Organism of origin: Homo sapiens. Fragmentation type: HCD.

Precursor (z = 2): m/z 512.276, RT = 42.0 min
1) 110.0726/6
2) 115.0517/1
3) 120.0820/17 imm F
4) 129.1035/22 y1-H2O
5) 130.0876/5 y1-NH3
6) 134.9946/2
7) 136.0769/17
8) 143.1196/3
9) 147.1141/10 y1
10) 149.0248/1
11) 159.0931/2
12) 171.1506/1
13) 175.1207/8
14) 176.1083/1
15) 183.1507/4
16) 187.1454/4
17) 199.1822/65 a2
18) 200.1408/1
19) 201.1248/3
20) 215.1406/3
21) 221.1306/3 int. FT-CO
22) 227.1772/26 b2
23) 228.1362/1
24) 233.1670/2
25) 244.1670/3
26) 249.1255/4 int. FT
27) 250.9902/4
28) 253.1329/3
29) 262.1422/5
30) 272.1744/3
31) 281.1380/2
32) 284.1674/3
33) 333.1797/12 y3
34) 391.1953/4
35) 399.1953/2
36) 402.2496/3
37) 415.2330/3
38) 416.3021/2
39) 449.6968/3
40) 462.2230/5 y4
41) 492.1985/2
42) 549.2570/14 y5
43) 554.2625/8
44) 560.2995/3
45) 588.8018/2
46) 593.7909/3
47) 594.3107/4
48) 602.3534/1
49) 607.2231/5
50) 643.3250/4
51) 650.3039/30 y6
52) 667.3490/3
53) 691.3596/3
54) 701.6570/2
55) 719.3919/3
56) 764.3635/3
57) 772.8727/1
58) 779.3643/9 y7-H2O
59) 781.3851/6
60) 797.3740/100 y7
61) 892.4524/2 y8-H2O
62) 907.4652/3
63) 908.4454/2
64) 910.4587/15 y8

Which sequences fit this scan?
LLFTSEGEK
Conf.: near certain